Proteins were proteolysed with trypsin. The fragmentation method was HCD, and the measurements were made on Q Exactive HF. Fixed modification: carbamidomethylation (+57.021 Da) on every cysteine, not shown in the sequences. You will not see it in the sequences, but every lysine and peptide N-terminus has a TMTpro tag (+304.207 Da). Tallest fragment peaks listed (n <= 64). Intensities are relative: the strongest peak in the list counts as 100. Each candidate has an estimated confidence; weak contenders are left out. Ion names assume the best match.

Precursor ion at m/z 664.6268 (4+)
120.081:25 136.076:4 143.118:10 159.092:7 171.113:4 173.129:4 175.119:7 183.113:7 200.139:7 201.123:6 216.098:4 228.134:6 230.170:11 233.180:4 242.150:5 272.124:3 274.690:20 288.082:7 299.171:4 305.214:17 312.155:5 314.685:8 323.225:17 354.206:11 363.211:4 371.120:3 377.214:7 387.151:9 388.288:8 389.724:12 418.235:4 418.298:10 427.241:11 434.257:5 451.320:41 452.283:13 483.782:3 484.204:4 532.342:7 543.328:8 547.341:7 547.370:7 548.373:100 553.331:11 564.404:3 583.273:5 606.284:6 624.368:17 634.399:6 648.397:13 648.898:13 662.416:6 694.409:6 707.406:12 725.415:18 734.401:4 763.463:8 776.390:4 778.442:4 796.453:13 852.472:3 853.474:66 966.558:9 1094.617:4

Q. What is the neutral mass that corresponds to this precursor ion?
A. Take the m/z, subtract 1.00728, multiply what remains by 4, and you get 2654.478 Da.

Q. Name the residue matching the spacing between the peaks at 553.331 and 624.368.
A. Difference 71.037, in line with alanine (A) (residue mass 71.037).

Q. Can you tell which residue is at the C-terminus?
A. K, that is, lysine.

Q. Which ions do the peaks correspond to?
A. imm(F) = 120.08; GI-CO internal = 143.12; GI internal = 171.11; TV-CO internal = 173.13; TV-H2O internal = 183.11; QV-CO internal = 200.14; TV internal = 201.12; TN internal = 216.10; QV internal = 228.13; IQ internal = 242.15; VGD internal = 272.12; y2 2+ = 274.69; GDD internal = 288.08; GIQ internal = 299.17; intact tag = 305.21; VGDD internal = 387.15; y1 = 451.32; b1 = 452.28; y2 = 548.37; b2 = 553.33; b3 = 624.37; y3 = 662.42; b4-H2O = 707.41; b4 = 725.42; y4 = 763.46; b5-H2O = 778.44; b5 = 796.45; b6 = 853.47; b7 = 966.56; b8 = 1094.62

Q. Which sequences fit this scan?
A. FTATAGIQVVGDDLTVTNPK, firm, 99%

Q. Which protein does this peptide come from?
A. Alpha-enolase (Eno1, P04764), residues 307 to 326 (shared; other genes: 2).

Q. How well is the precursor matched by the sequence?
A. Compared with the calculated m/z (664.6267), the error amounts to +0.2 ppm.